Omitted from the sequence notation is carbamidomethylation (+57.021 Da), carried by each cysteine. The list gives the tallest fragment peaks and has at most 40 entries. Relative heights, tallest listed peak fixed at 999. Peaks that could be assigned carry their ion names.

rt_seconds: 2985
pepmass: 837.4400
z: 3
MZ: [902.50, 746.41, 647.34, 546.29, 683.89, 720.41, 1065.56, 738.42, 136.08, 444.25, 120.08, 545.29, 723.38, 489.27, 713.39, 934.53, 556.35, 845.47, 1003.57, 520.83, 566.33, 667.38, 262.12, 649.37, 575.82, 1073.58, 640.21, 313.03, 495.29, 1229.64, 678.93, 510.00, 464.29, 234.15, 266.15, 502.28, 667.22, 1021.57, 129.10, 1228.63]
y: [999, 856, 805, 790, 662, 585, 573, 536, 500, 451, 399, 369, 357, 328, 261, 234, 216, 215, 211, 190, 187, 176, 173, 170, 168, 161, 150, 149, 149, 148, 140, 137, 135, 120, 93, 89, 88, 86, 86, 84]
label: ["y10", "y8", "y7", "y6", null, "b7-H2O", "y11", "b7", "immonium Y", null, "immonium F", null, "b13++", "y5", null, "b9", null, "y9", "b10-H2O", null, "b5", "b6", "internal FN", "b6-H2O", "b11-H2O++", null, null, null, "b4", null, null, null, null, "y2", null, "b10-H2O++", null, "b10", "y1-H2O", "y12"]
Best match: (+42.01)-NPLKATAPVSFNYYGVVTGPSASK (confidence 99%)
Mods: acetylation on the N-terminus
Molecular formula: C115H176N28O35
Calculated monoisotopic mass: 2509.2853 Da
Precursor error: +5.1 ppm
Intensity explained: 73%
Bond coverage: 15 of 23
Taxon: Homo sapiens
Measured neutral mass: 2509.298 Da
Residues whose order the peaks leave open: N1-K4, P8-V9, F11-N12, P20-A22, S23-K24

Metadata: Species sampled: Homo sapiens. Protein digestion was performed with trypsin. Fragmented by HCD.